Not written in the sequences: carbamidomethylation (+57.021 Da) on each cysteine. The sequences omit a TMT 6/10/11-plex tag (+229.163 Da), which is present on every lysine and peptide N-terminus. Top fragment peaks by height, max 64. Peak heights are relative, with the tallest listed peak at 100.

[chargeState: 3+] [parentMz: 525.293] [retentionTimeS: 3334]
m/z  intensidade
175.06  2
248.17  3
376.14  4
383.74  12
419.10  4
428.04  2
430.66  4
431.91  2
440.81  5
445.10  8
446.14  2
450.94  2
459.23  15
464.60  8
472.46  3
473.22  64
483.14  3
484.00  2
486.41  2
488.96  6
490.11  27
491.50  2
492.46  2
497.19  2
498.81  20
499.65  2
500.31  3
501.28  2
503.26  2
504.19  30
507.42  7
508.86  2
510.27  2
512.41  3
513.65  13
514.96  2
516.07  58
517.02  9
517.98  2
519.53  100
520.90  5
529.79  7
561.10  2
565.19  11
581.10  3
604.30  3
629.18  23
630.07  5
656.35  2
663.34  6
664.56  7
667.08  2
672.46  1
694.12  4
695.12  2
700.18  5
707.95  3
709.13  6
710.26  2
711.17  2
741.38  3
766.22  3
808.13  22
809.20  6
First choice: YTSLNHLAQAAR (99%)
Mods: only the fixed ones; Calculated monoisotopic mass: 1572.8575 Da; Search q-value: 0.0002; Precursor neutral mass: 1572.857 Da
Peak assignments: 519.53: precursor-H2O+++; 473.22: b6++; 516.07: y5+; 629.18: y6+ or b9++; 808.13: b5+; 383.74: y7++; 565.19: b8++; 517.02: y5+ isotope; 464.60: b6-NH3++ or b6-H2O++; 445.10: y4+; 529.79: b7++; 809.20: b5+ isotope; 700.18: b11++; 440.81: y8++; 694.12: b4+; 581.10: b3+; 766.22: y7+; 428.04: y4-NH3+; 497.19: y9++; 695.12: b4+ isotope; 446.14: y4+ isotope

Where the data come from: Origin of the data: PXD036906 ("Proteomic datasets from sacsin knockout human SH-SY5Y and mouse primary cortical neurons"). The sample analysed here came from Mus musculus. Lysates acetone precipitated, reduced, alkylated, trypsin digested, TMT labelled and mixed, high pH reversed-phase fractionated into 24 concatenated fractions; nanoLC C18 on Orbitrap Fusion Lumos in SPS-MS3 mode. The digestion used trypsin. Fragmentation method: CID. Low-resolution MS/MS; allow 0.5 m/z on fragment masses.